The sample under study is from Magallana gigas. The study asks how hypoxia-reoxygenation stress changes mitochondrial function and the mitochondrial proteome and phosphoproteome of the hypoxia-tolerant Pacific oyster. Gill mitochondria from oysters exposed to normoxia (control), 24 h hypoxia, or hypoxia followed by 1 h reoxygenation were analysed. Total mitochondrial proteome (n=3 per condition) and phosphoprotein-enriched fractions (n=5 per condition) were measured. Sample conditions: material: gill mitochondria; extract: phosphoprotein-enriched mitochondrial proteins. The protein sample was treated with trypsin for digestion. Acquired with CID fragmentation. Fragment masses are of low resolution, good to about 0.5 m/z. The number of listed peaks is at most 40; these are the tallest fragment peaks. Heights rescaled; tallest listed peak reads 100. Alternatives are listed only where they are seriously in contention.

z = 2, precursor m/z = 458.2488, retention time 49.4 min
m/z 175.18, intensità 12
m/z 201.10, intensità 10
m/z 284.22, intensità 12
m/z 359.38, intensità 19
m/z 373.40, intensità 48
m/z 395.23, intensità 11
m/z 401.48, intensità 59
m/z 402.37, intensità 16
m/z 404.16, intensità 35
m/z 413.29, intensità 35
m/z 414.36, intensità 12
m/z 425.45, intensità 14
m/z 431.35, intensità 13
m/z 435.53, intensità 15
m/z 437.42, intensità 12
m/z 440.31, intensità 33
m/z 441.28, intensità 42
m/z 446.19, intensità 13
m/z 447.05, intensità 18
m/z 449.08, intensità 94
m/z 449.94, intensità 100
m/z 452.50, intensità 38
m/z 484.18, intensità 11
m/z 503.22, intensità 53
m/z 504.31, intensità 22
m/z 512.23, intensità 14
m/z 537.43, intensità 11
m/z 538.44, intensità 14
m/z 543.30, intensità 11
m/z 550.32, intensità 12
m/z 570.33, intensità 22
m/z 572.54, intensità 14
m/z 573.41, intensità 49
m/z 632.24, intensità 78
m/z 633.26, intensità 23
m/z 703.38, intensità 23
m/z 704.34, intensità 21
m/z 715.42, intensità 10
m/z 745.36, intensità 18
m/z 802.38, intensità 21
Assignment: LGIEVNDR
Estimated probability: 99%
Mods: none; Chemical formula: C38H66N12O14; Error: +1.0 ppm; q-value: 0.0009; Neutral mass: 914.483 Da
Annotation: 449.08 = parent-H2O++, 632.24 = y5, 503.22 = y4, 373.40 = y6++, 404.16 = y3, 413.29 = b4, 633.26 = y5 M+1, 504.31 = y4 M+1, 802.38 = y7, 745.36 = y6, 512.23 = b5, 175.18 = y1, 414.36 = b4 M+1, 284.22 = b3, 395.23 = b4-H2O